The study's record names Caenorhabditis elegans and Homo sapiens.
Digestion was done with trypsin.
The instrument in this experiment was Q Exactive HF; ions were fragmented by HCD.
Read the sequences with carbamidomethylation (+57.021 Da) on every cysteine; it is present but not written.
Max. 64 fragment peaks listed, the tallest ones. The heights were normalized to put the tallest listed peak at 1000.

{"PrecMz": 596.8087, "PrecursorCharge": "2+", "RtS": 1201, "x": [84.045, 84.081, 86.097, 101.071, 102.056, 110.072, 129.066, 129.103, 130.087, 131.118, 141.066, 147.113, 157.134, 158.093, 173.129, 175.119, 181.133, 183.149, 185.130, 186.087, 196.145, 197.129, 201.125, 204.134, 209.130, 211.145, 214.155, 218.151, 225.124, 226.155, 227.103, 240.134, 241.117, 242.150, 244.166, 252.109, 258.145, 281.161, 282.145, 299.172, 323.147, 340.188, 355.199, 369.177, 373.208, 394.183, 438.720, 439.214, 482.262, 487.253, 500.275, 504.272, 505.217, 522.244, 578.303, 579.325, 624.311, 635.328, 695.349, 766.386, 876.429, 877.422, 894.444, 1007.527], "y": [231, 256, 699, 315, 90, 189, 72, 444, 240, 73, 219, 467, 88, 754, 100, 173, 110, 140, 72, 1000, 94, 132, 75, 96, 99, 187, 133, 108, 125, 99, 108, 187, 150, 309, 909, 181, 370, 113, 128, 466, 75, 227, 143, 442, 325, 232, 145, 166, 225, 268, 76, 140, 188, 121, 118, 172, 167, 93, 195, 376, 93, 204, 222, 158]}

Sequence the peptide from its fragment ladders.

Precursor: m/z 596.8087; charge: 2+; neutral mass: 1191.603 Da.

The y series goes from the C-terminus, and its starting value is water plus a proton (19.018):
y1 147.113: +128.095 = K
y3 373.208: +226.095 = tentatively E + P, order unknown
y4 487.253: +114.045 = N
y5 624.311: +137.058 = H
y6 695.349: +71.038 = A
y7 766.386: +71.037 = A
y8 894.444: +128.058 = Q
y9 1007.527: +113.083 = L/I
Gap between the last y ion and the whole peptide (MH+): 185.08 = tentatively A + N, or G + Q, order unknown

b series, N-terminal end first, starting from the mass of a proton (1.007):
b2 186.087: +185.080 = tentatively A + N, or G + Q, order unknown
b3 299.172: +113.085 = L/I

Reading, N- to C-terminus: <185.080>LQAAHN<226.095>K (unresolved stretches are given as masses). Any L could be I.

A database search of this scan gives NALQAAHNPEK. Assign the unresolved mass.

NA weighs 185.080, for the gap of 185.080.
PE weighs 226.095, for the gap of 226.095.
Total: 1191.600 Da calculated, 1191.603 Da from the precursor.

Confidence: 99%
Peak labels:
84.045 immonium E-H2O
84.081 immonium K-NH3
86.097 immonium L/I
101.071 immonium Q
102.056 immonium E
110.072 immonium H
129.103 y1-H2O
130.087 y1-NH3
147.113 y1
157.134 AL-CO internal
158.093 a2
185.130 AL internal
186.087 b2
214.155 LQ-CO internal
227.103 PE internal
242.150 LQ internal
252.109 HN internal
258.145 y2-H2O
281.161 b3-H2O
282.145 b3-NH3
299.172 b3
323.147 AHN internal
355.199 y3-H2O
373.208 y3
394.183 AAHN internal
438.720 y8-H2O²⁺
439.214 y8-NH3²⁺
487.253 y4
504.272 y9²⁺
624.311 y5
695.349 y6
766.386 y7
876.429 y8-H2O
877.422 y8-NH3
894.444 y8
1007.527 y9